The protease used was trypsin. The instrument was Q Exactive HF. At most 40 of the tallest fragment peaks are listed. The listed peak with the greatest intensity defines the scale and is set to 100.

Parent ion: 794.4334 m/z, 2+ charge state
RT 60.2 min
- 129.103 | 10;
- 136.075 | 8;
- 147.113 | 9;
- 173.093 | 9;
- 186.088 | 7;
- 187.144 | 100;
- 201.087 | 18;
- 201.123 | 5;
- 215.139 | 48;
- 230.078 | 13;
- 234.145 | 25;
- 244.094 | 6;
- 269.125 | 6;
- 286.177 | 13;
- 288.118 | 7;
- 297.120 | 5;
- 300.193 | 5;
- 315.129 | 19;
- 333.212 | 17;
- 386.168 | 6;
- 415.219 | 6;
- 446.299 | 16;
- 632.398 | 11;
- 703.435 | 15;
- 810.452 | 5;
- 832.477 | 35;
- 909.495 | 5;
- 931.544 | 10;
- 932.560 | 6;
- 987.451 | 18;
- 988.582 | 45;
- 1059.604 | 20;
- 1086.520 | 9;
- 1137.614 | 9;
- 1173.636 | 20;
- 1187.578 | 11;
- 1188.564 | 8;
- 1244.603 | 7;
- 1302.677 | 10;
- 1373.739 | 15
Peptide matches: {"TIAENAGVEASVVLSK": "98%"}
Mass error: +0.4 ppm | Explained intensity: 71% | Backbone bonds with an ion: 11 of 15 | Neutral mass: 1586.852 Da | Order taken from the database: T1-I2, A6-G7, S11-V12, V13-L14
Assigned peaks: y1-H2O at 129.10; y1 at 147.11; int. AE-CO at 173.09; int. NA at 186.09; a2 at 187.14; int. AE at 201.09; int. LS at 201.12; b2 at 215.14; y2 at 234.15; int. EN at 244.09; b3 at 286.18; int. EAS at 288.12; int. AEN-H2O at 297.12; int. VLS at 300.19; int. AEN at 315.13; int. AENA at 386.17; b4 at 415.22; y4 at 446.30; y6 at 632.40; y7 at 703.44; y8 at 832.48; y9 at 931.54; y11 at 1059.60; y12 at 1173.64; y14 at 1373.74